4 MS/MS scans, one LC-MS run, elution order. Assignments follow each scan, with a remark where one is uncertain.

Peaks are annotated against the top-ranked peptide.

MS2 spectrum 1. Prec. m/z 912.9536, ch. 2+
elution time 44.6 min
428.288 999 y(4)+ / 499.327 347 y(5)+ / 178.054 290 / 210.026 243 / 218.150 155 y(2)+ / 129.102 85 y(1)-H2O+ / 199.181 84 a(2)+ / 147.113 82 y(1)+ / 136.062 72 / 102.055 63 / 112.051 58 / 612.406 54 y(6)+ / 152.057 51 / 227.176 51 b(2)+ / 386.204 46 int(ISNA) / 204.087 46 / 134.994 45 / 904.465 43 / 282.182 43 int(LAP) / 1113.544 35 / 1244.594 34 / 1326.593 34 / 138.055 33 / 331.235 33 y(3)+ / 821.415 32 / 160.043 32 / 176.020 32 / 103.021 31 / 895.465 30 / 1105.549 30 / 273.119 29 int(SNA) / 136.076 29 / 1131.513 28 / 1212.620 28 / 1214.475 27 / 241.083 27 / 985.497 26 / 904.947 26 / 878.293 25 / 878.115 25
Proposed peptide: IISNASC(cam)TTNC(triox)LAPLAK, speculative

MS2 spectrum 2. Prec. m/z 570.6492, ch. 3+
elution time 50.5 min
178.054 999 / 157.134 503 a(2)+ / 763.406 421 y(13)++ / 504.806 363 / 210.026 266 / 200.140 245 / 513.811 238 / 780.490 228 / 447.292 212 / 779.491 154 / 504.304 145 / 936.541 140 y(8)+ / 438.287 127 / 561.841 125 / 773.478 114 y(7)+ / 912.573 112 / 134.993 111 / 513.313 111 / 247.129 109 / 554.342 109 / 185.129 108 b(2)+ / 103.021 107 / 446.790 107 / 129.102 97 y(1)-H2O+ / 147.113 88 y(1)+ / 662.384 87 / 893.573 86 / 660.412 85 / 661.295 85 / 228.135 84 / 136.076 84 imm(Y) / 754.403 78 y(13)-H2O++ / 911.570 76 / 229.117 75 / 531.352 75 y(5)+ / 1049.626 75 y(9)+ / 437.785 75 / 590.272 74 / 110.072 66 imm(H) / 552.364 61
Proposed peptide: ALSDHHIYLEGTLLK, firm
Elemental formula: C78H124N20O23
Monoisotopic mass: 1708.9148 Da
Bond coverage: 6 of 14
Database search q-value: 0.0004

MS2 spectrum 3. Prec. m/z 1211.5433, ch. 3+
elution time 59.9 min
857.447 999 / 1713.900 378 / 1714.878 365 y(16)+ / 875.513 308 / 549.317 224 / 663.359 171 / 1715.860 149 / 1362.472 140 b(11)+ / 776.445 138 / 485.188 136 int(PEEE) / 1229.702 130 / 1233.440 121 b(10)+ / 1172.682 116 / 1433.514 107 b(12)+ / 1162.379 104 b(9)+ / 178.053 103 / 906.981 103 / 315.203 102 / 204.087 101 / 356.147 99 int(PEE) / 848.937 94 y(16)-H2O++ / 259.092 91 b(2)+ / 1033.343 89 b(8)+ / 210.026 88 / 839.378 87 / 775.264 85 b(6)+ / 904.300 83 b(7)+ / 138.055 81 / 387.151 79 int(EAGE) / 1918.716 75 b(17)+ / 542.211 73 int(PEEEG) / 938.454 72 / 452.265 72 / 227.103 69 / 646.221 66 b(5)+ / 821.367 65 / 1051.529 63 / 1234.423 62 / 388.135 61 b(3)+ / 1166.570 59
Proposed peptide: EEEEEEEEEAEAGEEAVPEEEGPTVVLNPHPSL, good
Elemental formula: C152H230N36O67
Monoisotopic mass: 3631.5697 Da
Bond coverage: 11 of 32
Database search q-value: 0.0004
Termini: one end was not made by the enzyme

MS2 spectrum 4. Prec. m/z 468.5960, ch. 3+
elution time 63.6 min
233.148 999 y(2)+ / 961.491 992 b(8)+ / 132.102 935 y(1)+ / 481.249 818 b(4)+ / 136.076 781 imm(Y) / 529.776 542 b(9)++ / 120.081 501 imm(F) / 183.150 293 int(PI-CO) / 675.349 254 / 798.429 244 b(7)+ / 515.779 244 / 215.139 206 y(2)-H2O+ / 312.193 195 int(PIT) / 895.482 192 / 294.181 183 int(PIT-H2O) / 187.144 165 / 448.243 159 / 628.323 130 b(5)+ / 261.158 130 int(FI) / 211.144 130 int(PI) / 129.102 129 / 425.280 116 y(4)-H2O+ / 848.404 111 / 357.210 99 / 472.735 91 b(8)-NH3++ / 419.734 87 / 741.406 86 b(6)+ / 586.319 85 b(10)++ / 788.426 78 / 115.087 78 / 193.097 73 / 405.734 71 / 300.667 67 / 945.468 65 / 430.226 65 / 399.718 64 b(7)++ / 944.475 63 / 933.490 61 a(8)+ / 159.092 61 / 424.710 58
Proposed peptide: KHSQFIGYPITL, tentative; alternatively KHSQFLGYPITL, tentative

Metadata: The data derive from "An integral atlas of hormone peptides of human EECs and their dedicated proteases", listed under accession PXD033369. Biological source: Homo sapiens. Enzymatic digestion was performed using trypsin. Instrument for these spectra: Orbitrap Exploris 480.